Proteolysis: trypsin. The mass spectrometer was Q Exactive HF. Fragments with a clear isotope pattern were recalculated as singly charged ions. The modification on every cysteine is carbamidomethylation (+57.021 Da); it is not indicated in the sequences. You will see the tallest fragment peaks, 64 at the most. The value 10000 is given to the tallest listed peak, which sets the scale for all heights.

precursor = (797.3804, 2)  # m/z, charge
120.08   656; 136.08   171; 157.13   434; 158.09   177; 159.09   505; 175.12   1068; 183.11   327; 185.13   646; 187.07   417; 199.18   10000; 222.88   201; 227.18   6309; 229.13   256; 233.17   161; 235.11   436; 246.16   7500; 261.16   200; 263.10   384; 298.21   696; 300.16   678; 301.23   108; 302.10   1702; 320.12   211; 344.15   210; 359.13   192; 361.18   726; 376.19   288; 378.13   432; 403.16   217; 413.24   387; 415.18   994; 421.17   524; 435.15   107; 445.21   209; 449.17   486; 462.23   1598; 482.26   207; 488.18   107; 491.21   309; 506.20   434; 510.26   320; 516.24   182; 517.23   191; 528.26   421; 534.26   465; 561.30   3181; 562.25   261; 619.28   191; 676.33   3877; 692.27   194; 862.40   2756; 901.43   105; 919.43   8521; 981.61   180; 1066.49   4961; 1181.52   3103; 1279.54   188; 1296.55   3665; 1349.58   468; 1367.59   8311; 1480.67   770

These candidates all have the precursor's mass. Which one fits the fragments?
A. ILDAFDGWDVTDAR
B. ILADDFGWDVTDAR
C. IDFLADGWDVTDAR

The answer is B, ILADDFGWDVTDAR. Ion matches (b and y): 13 for A, 17 for B and 10 for C.

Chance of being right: 0.99
Labelled peaks:
| m/z | ion |
|---|---|
| 120.08 | immonium F |
| 157.13 | int. LA-CO |
| 158.09 | y1-NH3+ |
| 159.09 | immonium W |
| 175.12 | y1+ |
| 185.13 | int. LA |
| 187.07 | int. AD |
| 199.18 | a2+ |
| 227.18 | b2+ |
| 229.13 | y2-NH3+ |
| 235.11 | int. DF-CO |
| 246.16 | y2+ |
| 263.10 | int. DF |
| 298.21 | b3+ |
| 300.16 | int. LAD |
| 302.10 | int. ADD |
| 320.12 | int. DFG |
| 344.15 | y3-NH3+ |
| 359.13 | int. GWD |
| 361.18 | y3+ |
| 378.13 | int. DDF |
| 413.24 | b4+ |
| 415.18 | int. LADD |
| 435.15 | int. DDFG |
| 445.21 | y4-NH3+ |
| 449.17 | int. ADDF |
| 462.23 | y4+ |
| 510.26 | b5-H2O+ |
| 528.26 | b5+ |
| 561.30 | y5+ |
| 676.33 | y6+ |
| 862.40 | y7+ |
| 919.43 | y8+ |
| 1066.49 | y9+ |
| 1181.52 | y10+ |
| 1296.55 | y11+ |
| 1349.58 | y12-H2O+ |
| 1367.59 | y12+ |
| 1480.67 | y13+ |